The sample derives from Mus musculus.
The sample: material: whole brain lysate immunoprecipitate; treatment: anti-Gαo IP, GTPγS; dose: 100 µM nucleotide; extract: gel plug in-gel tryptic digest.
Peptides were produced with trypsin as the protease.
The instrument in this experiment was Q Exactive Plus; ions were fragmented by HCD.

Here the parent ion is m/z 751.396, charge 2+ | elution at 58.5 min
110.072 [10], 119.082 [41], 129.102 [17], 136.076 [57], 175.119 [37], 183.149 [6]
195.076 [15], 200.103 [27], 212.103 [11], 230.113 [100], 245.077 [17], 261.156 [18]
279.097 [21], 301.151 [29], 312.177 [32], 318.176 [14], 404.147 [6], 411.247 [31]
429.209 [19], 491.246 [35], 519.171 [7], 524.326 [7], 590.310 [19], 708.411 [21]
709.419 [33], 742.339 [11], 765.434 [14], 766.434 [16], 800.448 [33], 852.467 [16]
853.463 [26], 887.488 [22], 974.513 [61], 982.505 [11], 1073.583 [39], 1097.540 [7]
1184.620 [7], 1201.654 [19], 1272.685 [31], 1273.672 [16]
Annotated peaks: y1-H2O+ at 129.102 | QA internal at 200.103 | b2-H2O+ at 212.103 | b2+ at 230.113 | y2+ at 261.156 | b3+ at 301.151 | b4+ at 429.209 | y4+ at 491.246 | y5+ at 590.310 | y7+ at 800.448 | y8+ at 887.488 | y9+ at 974.513 | y10+ at 1073.583 | y11-NH3+ at 1184.620 | y12+ at 1272.685
Proposed peptide: TQAQVSSPIVTENK (confidence 99%)
Theoretical neutral mass: 1500.7784 Da
Backbone bonds with an ion: 9 of 13
Precursor neutral mass: 1500.777 Da